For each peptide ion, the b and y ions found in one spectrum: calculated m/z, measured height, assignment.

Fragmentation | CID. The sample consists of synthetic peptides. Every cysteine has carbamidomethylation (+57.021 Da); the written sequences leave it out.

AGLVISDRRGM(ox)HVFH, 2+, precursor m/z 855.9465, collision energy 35
528.2694 = 1.000 (y(8)^2+), 778.4117 = 0.634 (b(14)^2+), 812.4625 = 0.377 (b(8)), 820.4279 = 0.323 (y(14)^2+),
656.3614 = 0.321 (b(7)), 1055.5316 = 0.283 (y(8)), 629.2989 = 0.210 (y(10)^2+), 655.3433 = 0.167 (b(12)^2+),
685.8409 = 0.161 (y(11)^2+), 686.3079 = 0.161 (y(5)), 743.3293 = 0.130 (y(6)), 968.5636 = 0.128 (b(9)),
454.3024 = 0.122 (b(5)), 704.8775 = 0.105 (b(13)^2+), 1025.5851 = 0.091 (b(10)), 341.2183 = 0.088 (b(4)),
1555.8162 = 0.067 (b(14)), 450.2189 = 0.065 (y(7)^2+), 899.4305 = 0.063 (y(7)), 539.2725 = 0.062 (y(4)),
541.3344 = 0.054 (b(6)), 735.3751 = 0.044 (y(12)^2+), 303.1452 = 0.039 (y(2)), 1172.6205 = 0.028 (b(11)),
513.2961 = 0.028 (b(10)^2+), 1469.7430 = 0.023 (y(12)), 1309.6793 = 0.012 (b(12)), 402.2136 = 0.011 (y(3)),
1170.5585 = 0.008 (y(9)), 242.1499 = 0.007 (b(3))

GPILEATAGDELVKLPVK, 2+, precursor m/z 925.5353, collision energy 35
1097.6565 = 1.000 (y(10)), 1507.8367 = 0.747 (b(15)), 1269.7413 = 0.600 (y(12)), 1340.7784 = 0.533 (y(13)),
1168.6936 = 0.526 (y(11)), 343.2340 = 0.334 (y(3)), 735.4141 = 0.327 (y(14)^2+), 456.3181 = 0.293 (y(4)),
1469.8210 = 0.265 (y(14)), 1266.6576 = 0.258 (b(13)), 584.4130 = 0.255 (y(5)), 791.9562 = 0.201 (y(15)^2+),
1394.7526 = 0.179 (b(14)), 1040.6350 = 0.152 (y(9)), 683.4814 = 0.142 (y(6)), 796.5655 = 0.134 (y(7)),
753.4141 = 0.128 (b(8)), 581.3293 = 0.126 (b(6)), 1167.5892 = 0.110 (b(12)), 897.0246 = 0.099 (y(17)^2+),
1054.5051 = 0.097 (b(11)), 754.4219 = 0.091 (b(15)^2+), 510.2922 = 0.085 (b(5)), 682.3770 = 0.070 (b(7)),
852.4825 = 0.060 (b(17)^2+), 1703.9578 = 0.059 (b(17)), 848.4982 = 0.056 (y(16)^2+), 1582.9050 = 0.053 (y(15)),
810.4356 = 0.046 (b(9)), 670.8928 = 0.043 (y(13)^2+), 381.2496 = 0.039 (b(4)), 635.3743 = 0.017 (y(12)^2+),
802.9484 = 0.015 (b(16)^2+), 1695.9891 = 0.013 (y(16)), 268.1656 = 0.012 (b(3)), 1604.8894 = 0.004 (b(16)),
549.3319 = 0.003 (y(10)^2+)

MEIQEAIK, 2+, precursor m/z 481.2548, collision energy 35
701.4192 = 1.000 (y(6)), 261.0904 = 0.478 (b(2)), 588.3351 = 0.291 (y(5)), 702.3127 = 0.270 (b(6)),
830.4618 = 0.252 (y(7)), 815.3968 = 0.090 (b(7)), 374.1744 = 0.077 (b(3)), 460.2766 = 0.073 (y(4)),
331.2340 = 0.035 (y(3)), 351.2133 = 0.035 (y(6)^2+), 147.1128 = 0.033 (y(1)), 260.1969 = 0.029 (y(2)),
502.2330 = 0.020 (b(4)), 631.2756 = 0.017 (b(5)), 415.7346 = 0.004 (y(7)^2+), 294.6712 = 0.003 (y(5)^2+)

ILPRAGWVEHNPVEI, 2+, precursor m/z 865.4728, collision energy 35
799.9255 = 1.000 (b(14)^2+), 735.4042 = 0.578 (b(13)^2+), 752.3888 = 0.488 (y(13)^2+), 1273.6801 = 0.474 (b(11)),
637.3436 = 0.378 (b(11)^2+), 1159.6371 = 0.261 (b(10)), 808.9308 = 0.211 (y(14)^2+), 1022.5782 = 0.166 (b(9)),
893.5356 = 0.145 (b(8)), 837.4101 = 0.145 (y(7)), 457.2657 = 0.136 (y(4)), 794.4672 = 0.092 (b(7)),
571.3086 = 0.076 (y(5)), 685.8701 = 0.075 (b(12)^2+), 708.3675 = 0.060 (y(6)), 608.3879 = 0.030 (b(6)),
1250.6165 = 0.029 (y(11)), 1503.7703 = 0.027 (y(13)), 580.3222 = 0.024 (b(10)^2+), 1122.5579 = 0.021 (y(9)),
936.4785 = 0.020 (y(8)), 480.3293 = 0.018 (b(4)), 360.2129 = 0.015 (y(3)), 511.7927 = 0.014 (b(9)^2+),
1179.5793 = 0.010 (y(10)), 261.1445 = 0.009 (y(2)), 447.2714 = 0.008 (b(8)^2+), 1370.7328 = 0.007 (b(12)),
551.3664 = 0.006 (b(5)), 1469.8011 = 0.004 (b(13))

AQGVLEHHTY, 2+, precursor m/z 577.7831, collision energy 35
955.4632 = 1.000 (y(8)), 487.2462 = 0.974 (b(9)^2+), 799.3734 = 0.957 (y(6)), 478.2352 = 0.691 (y(8)^2+),
872.4373 = 0.370 (b(8)), 200.1030 = 0.359 (b(2)), 686.2892 = 0.359 (y(5)), 557.2466 = 0.329 (y(4)),
469.2769 = 0.290 (b(5)), 257.1244 = 0.267 (b(3)), 283.1288 = 0.230 (y(2)), 420.1878 = 0.227 (y(3)),
356.1928 = 0.205 (b(4)), 542.2645 = 0.161 (y(9)^2+), 735.3784 = 0.134 (b(7)), 898.4418 = 0.130 (y(7)),
436.7223 = 0.083 (b(8)^2+), 400.1903 = 0.051 (y(6)^2+), 598.3195 = 0.049 (b(6)), 182.0812 = 0.042 (y(1)),
973.4850 = 0.017 (b(9)), 368.1928 = 0.012 (b(7)^2+), 343.6483 = 0.002 (y(5)^2+), 1083.5217 = 0.001 (y(9))

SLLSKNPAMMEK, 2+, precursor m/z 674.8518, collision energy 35
643.3774 = 1.000 (b(6)), 574.7938 = 0.967 (y(10)^2+), 820.3692 = 0.962 (y(7)), 1035.4962 = 0.666 (y(9)),
706.3262 = 0.636 (y(6)), 948.4641 = 0.326 (y(8)), 529.3344 = 0.243 (b(5)), 518.2517 = 0.233 (y(9)^2+),
1148.5802 = 0.226 (y(10)), 942.5077 = 0.196 (b(9)), 1202.5908 = 0.195 (b(11)), 538.2364 = 0.176 (y(4)),
401.2395 = 0.145 (b(4)), 631.3358 = 0.142 (y(11)^2+), 407.1959 = 0.130 (y(3)), 609.2735 = 0.129 (y(5)),
1073.5482 = 0.129 (b(10)), 201.1234 = 0.110 (b(2)), 474.7357 = 0.098 (y(8)^2+), 314.2074 = 0.089 (b(3)),
601.7990 = 0.080 (b(11)^2+), 811.4672 = 0.078 (b(8)), 537.2777 = 0.060 (b(10)^2+), 276.1554 = 0.056 (y(2)),
740.4301 = 0.035 (b(7)), 406.2372 = 0.031 (b(8)^2+), 322.1923 = 0.014 (b(6)^2+)

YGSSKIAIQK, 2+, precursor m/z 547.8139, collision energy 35
820.4564 = 1.000 (b(8)), 466.2822 = 0.909 (y(9)^2+), 437.7715 = 0.838 (y(8)^2+), 948.5149 = 0.830 (b(9)),
572.3766 = 0.784 (y(5)), 459.2926 = 0.632 (y(4)), 787.5036 = 0.448 (y(7)), 707.3723 = 0.398 (b(7)),
636.3351 = 0.397 (b(6)), 700.4716 = 0.320 (y(6)), 523.2511 = 0.298 (b(5)), 931.5571 = 0.292 (y(9)),
874.5356 = 0.282 (y(8)), 388.2554 = 0.233 (y(3)), 275.1714 = 0.203 (y(2)), 221.0921 = 0.192 (b(2)),
308.1241 = 0.106 (b(3)), 395.1561 = 0.084 (b(4)), 474.7611 = 0.082 (b(9)^2+), 394.2554 = 0.072 (y(7)^2+),
410.7318 = 0.040 (b(8)^2+), 350.7394 = 0.037 (y(6)^2+), 354.1898 = 0.007 (b(7)^2+), 262.1292 = 0.007 (b(5)^2+),
318.6712 = 0.002 (b(6)^2+)

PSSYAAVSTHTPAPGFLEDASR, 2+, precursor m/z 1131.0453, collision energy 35
1159.5742 = 1.000 (y(11)), 1102.5164 = 0.527 (b(11)), 991.4843 = 0.359 (y(9)), 1260.6219 = 0.325 (y(12)),
1585.7605 = 0.298 (y(15)), 1397.6808 = 0.232 (y(13)), 1001.4687 = 0.225 (b(10)), 1270.6062 = 0.146 (b(13)),
1498.7285 = 0.141 (y(14)), 1684.8290 = 0.112 (y(16)), 1684.8330 = 0.112 (b(17)), 676.3301 = 0.089 (b(7)),
1571.7489 = 0.084 (b(16)), 577.2576 = 0.081 (y(5)), 577.2617 = 0.081 (b(6)), 1039.0029 = 0.076 (y(20)^2+),
1928.9025 = 0.073 (b(19)), 1062.5215 = 0.072 (y(10)), 690.3417 = 0.069 (y(6)), 1082.5189 = 0.067 (y(21)^2+),
1826.9032 = 0.061 (y(18)), 878.4366 = 0.057 (y(17)^2+), 1755.8661 = 0.038 (y(17)), 837.4101 = 0.033 (y(7)),
1813.8755 = 0.032 (b(18)), 448.2150 = 0.030 (y(4)), 333.1881 = 0.028 (y(3)), 763.3621 = 0.028 (b(8)),
1424.6804 = 0.024 (b(15)), 551.7618 = 0.024 (b(11)^2+), 894.4316 = 0.022 (y(8)), 907.4414 = 0.022 (b(18)^2+),
964.9549 = 0.020 (b(19)^2+), 842.9181 = 0.020 (y(16)^2+), 842.9201 = 0.020 (b(17)^2+), 1199.5691 = 0.018 (b(12)),
712.8439 = 0.016 (b(15)^2+), 600.2882 = 0.015 (b(12)^2+), 864.4098 = 0.015 (b(9)), 1000.4734 = 0.015 (b(20)^2+),
506.2245 = 0.013 (b(5)), 1989.9664 = 0.011 (y(19)), 684.3331 = 0.011 (b(14)^2+), 1999.9396 = 0.009 (b(20)),
1367.6591 = 0.008 (b(14)), 793.3839 = 0.008 (y(15)^2+), 635.8068 = 0.007 (b(13)^2+), 1043.9895 = 0.005 (b(21)^2+),
580.2908 = 0.004 (y(11)^2+), 630.8146 = 0.002 (y(12)^2+)

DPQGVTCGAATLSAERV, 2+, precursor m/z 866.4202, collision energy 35
1235.6049 = 1.000 (y(12)), 561.2991 = 0.532 (y(5)), 1134.5571 = 0.400 (y(11)), 775.4308 = 0.396 (y(7)),
974.5266 = 0.349 (y(10)), 807.8807 = 0.336 (b(16)^2+), 846.4680 = 0.335 (y(8)), 497.2354 = 0.327 (b(5)),
808.9067 = 0.305 (y(16)^2+), 760.3803 = 0.286 (y(15)^2+), 1391.6947 = 0.258 (y(14)), 957.4095 = 0.244 (b(10)),
1171.5413 = 0.241 (b(12)), 674.3832 = 0.231 (y(6)), 886.3723 = 0.190 (b(9)), 758.3138 = 0.179 (b(7)),
598.2831 = 0.145 (b(6)), 1058.4572 = 0.126 (b(11)), 474.2671 = 0.116 (y(4)), 917.5051 = 0.107 (y(9)),
1258.5732 = 0.091 (b(13)), 398.1670 = 0.086 (b(4)), 1334.6732 = 0.084 (y(13)), 815.3352 = 0.080 (b(8)),
1458.6530 = 0.058 (b(15)), 403.2299 = 0.056 (y(3)), 274.1874 = 0.036 (y(2)), 1329.6104 = 0.027 (b(14)),
341.1456 = 0.017 (b(3)), 618.3061 = 0.017 (y(12)^2+), 1519.7533 = 0.014 (y(15)), 667.8403 = 0.012 (y(13)^2+),
567.7822 = 0.010 (y(11)^2+), 696.3510 = 0.006 (y(14)^2+), 459.2562 = 0.001 (y(9)^2+)

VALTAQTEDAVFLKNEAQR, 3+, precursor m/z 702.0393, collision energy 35
910.9605 = 1.000 (y(16)^2+), 645.8437 = 0.913 (y(11)^2+), 967.5025 = 0.681 (y(17)^2+), 860.4366 = 0.664 (y(15)^2+),
824.9181 = 0.466 (y(14)^2+), 584.3402 = 0.277 (b(6)), 760.8888 = 0.262 (y(13)^2+), 685.3879 = 0.249 (b(7)),
1005.5476 = 0.193 (y(8)), 929.4575 = 0.110 (b(9)), 588.3302 = 0.093 (y(10)^2+), 456.2816 = 0.080 (b(5)),
1003.0211 = 0.078 (y(18)^2+), 385.2445 = 0.078 (b(4)), 617.3002 = 0.069 (y(5)), 965.4995 = 0.060 (b(18)^2+),
710.3650 = 0.048 (y(12)^2+), 503.2572 = 0.047 (y(4)), 503.2774 = 0.047 (y(8)^2+), 745.3951 = 0.041 (y(6)),
284.1969 = 0.040 (b(3)), 858.4792 = 0.031 (y(7)), 374.2146 = 0.023 (y(3)), 801.4303 = 0.020 (b(15)^2+),
865.9516 = 0.020 (b(16)^2+), 744.4089 = 0.020 (b(14)^2+), 814.4305 = 0.019 (b(8)), 373.2012 = 0.017 (y(6)^2+),
1175.6531 = 0.015 (y(10)), 1099.5630 = 0.010 (b(11)), 1000.4946 = 0.009 (b(10)), 1104.6160 = 0.009 (y(9)),
303.1775 = 0.009 (y(2)), 252.1323 = 0.005 (y(4)^2+), 1246.6313 = 0.002 (b(12)), 1290.6801 = 0.002 (y(11)),
1359.7155 = 0.001 (b(13))

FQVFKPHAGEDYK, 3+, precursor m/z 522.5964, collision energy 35
645.8275 = 1.000 (y(11)^2+), 310.1761 = 0.572 (y(2)), 276.1343 = 0.256 (b(2)), 596.2933 = 0.153 (y(10)^2+),
611.2672 = 0.099 (y(5)), 916.4159 = 0.088 (y(8)), 375.2027 = 0.071 (b(3)), 709.8568 = 0.062 (y(12)^2+),
710.3383 = 0.062 (b(12)^2+), 682.3043 = 0.037 (y(6)), 458.7116 = 0.018 (y(8)^2+), 442.7425 = 0.015 (b(7)^2+),
884.4777 = 0.015 (b(7)), 571.2931 = 0.014 (b(10)^2+), 425.2031 = 0.009 (y(3)), 478.2610 = 0.008 (b(8)^2+),
819.3632 = 0.008 (y(7)), 650.3661 = 0.006 (b(5)), 554.2457 = 0.004 (y(4)), 506.7718 = 0.004 (b(9)^2+),
1044.5109 = 0.003 (y(9)), 341.6558 = 0.002 (y(6)^2+), 410.1852 = 0.002 (y(7)^2+), 147.1128 = 0.001 (y(1)),
374.2130 = 0.001 (b(6)^2+), 955.5148 = 0.001 (b(8)), 747.4188 = 0.001 (b(6)), 213.1052 = 0.001 (y(3)^2+),
1256.6058 = 0.001 (b(11)), 522.7591 = 0.001 (y(9)^2+), 1290.6477 = 0.001 (y(11)), 306.1372 = 0.001 (y(5)^2+),
1012.5363 = 0.001 (b(9))

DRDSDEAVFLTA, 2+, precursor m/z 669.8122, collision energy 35
625.2884 = 1.000 (b(11)^2+), 888.3694 = 0.325 (b(8)), 574.7646 = 0.318 (b(10)^2+), 1148.5219 = 0.208 (b(10)),
1035.4377 = 0.140 (b(9)), 451.2551 = 0.124 (y(4)), 518.2225 = 0.091 (b(9)^2+), 789.3010 = 0.031 (b(7)),
304.1867 = 0.030 (y(3)), 550.3235 = 0.020 (y(5)), 191.1026 = 0.019 (y(2)), 589.2213 = 0.017 (b(5)),
718.2639 = 0.011 (b(6)), 621.3607 = 0.010 (y(6)), 444.6883 = 0.007 (b(8)^2+), 750.4033 = 0.004 (y(7)),
395.1541 = 0.003 (b(7)^2+), 387.1623 = 0.003 (b(3)), 474.1943 = 0.003 (b(4)), 272.1353 = 0.002 (b(2)),
1067.4891 = 0.002 (y(10)), 359.6356 = 0.001 (b(6)^2+), 865.4302 = 0.001 (y(8)), 1249.5696 = 0.001 (b(11)),
1223.5902 = 0.001 (y(11))

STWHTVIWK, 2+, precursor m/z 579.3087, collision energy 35
485.2689 = 1.000 (y(7)^2+), 783.4512 = 0.574 (y(6)), 646.3923 = 0.476 (y(5)), 825.4254 = 0.296 (b(7)),
333.1921 = 0.271 (y(2)), 969.5305 = 0.205 (y(7)), 446.2762 = 0.160 (y(3)), 392.2292 = 0.156 (y(6)^2+),
1011.5047 = 0.145 (b(8)), 512.2252 = 0.143 (b(4)), 545.3446 = 0.121 (y(4)), 712.3413 = 0.120 (b(6)),
535.7927 = 0.106 (y(8)^2+), 613.2729 = 0.070 (b(5)), 189.0870 = 0.027 (b(2)), 506.2560 = 0.026 (b(8)^2+),
375.1663 = 0.014 (b(3)), 307.1401 = 0.014 (b(5)^2+), 413.2163 = 0.002 (b(7)^2+), 273.1759 = 0.002 (y(4)^2+),
1070.5781 = 0.001 (y(8))

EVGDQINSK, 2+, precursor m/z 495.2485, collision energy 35
348.1878 = 1.000 (y(3)), 461.2718 = 0.564 (y(4)), 761.3788 = 0.555 (y(7)), 589.3304 = 0.471 (y(5)),
381.1931 = 0.413 (y(7)^2+), 234.1448 = 0.388 (y(2)), 229.1183 = 0.146 (b(2)), 704.3574 = 0.059 (y(6)),
430.7273 = 0.039 (y(8)^2+), 147.1128 = 0.039 (y(1)), 642.3093 = 0.035 (b(6)), 352.6823 = 0.032 (y(6)^2+),
401.1667 = 0.021 (b(4)), 529.2253 = 0.020 (b(5)), 756.3522 = 0.014 (b(7)), 295.1689 = 0.013 (y(5)^2+),
286.1397 = 0.008 (b(3)), 843.3843 = 0.008 (b(8)), 860.4472 = 0.004 (y(8)), 231.1396 = 0.003 (y(4)^2+)